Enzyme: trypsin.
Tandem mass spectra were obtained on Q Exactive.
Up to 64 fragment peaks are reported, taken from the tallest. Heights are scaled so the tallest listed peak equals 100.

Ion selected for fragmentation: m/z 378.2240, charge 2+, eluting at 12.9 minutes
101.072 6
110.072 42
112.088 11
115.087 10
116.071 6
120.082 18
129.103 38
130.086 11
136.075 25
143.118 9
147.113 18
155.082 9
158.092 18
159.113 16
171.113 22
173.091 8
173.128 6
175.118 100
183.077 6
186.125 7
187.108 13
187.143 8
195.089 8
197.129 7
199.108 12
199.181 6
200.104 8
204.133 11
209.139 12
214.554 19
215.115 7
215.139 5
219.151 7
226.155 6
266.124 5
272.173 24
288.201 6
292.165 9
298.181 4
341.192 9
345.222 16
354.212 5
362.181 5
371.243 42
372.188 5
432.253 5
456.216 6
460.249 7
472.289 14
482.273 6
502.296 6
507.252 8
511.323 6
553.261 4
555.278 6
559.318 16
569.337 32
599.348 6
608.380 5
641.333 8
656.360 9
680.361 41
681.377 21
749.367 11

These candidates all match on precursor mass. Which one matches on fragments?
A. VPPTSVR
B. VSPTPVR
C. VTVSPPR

It's B: VSPTPVR.

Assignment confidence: 98%
Assigned peaks:
112.088,immonium R-NH3
158.092,y1-NH3
159.113,a2
175.118,y1
187.108,b2
354.212,y3-NH3
371.243,y3
472.289,y4
569.337,y5
656.360,y6